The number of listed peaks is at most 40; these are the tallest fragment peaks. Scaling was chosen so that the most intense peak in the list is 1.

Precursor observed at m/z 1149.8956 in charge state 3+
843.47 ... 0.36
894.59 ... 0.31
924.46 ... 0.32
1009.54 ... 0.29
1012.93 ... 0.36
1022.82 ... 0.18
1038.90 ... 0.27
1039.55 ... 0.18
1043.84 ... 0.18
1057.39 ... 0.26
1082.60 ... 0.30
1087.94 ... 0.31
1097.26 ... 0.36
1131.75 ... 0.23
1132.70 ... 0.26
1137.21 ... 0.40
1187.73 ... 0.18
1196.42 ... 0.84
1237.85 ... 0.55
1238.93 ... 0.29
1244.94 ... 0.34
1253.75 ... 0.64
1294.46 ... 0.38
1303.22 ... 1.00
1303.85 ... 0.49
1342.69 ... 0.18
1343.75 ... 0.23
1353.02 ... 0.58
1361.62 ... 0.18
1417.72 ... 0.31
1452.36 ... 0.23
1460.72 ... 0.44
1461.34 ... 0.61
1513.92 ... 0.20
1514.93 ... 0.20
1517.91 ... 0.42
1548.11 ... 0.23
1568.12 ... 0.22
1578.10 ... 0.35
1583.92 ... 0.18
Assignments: 843.47 [b8] | 894.59 [y8] | 1009.54 [y9] | 1012.93 [b18^2] | 1039.55 [b10-H2O] | 1057.39 [b10] | 1097.26 [y19^2] | 1196.42 [y21^2] | 1237.85 [y11] | 1238.93 [y11 M+1] | 1253.75 [y22^2] | 1303.22 [y23^2] | 1343.75 [y24-H2O^2] | 1353.02 [y24^2] | 1460.72 [y26^2] | 1568.12 [y28^2] | 1578.10 [b29^2] | 1583.92 [y14]
ID: LAETLSEVVDTPMHQVNC(+57.02)SVDLDTESLLGFK
P(correct): 90%
Mods: carbamidomethylation on C18; Calculated monoisotopic mass: 3446.6585 Da; Mass error: +1.9 ppm; Cleavages seen: 13 of 30; Taxon: Staphylococcus aureus; Order taken from the database: L1-E3, T4-L5, S6-E7, T11-P12, M13-N17, S19-V20, D21-L22, T24-G29, F30-K31

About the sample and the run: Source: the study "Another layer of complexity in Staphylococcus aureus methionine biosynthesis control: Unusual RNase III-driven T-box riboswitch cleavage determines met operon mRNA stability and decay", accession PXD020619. Sample from Staphylococcus aureus subsp. aureus str. Newman. Cleaved with trypsin. Peptides were fragmented with CID. Fragments were measured at unit resolution, so match them within 0.5 m/z.